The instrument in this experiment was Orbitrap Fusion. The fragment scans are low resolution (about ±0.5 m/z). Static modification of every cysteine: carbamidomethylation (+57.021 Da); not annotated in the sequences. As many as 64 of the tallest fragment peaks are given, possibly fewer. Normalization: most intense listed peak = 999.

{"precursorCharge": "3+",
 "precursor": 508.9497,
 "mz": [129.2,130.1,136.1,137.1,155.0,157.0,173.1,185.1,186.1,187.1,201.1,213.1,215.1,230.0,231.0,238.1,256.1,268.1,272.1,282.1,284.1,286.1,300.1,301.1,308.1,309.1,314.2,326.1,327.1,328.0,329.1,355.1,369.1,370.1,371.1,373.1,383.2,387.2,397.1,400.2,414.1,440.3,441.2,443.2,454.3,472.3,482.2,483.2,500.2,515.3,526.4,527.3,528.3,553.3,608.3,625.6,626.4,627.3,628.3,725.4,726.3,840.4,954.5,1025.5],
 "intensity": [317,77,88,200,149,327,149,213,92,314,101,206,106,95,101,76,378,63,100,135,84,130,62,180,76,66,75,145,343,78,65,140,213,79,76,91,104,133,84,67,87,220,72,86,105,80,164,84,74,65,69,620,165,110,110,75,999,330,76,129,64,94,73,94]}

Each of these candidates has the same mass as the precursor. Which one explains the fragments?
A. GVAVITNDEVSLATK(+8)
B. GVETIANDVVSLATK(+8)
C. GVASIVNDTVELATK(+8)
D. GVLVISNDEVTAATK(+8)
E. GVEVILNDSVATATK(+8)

B
Number of matched b and y ions: 7 for A, 14 for B, 8 for C, 8 for D and 9 for E.

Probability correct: 0.99
Peak annotations:
ion	m/z
y(6)	626.4
y(5)	527.3
y(2)	256.1
y(3)	327.1
y(6) isotope	627.3
b(2)	157.0
y(4)	440.3
b(4)-H2O	369.1
y(1)-H2O	137.1
y(5) isotope	528.3
b(5)-H2O	482.2
y(1)	155.0
b(4)	387.2
b(3)	286.1
y(7)	725.4
b(6)-H2O	553.3
y(6)-H2O	608.3
y(8)	840.4
y(10)	1025.5
y(2)-H2O	238.1
b(5)	500.2
y(9)	954.5
y(7) isotope	726.3
b(3)-H2O	268.1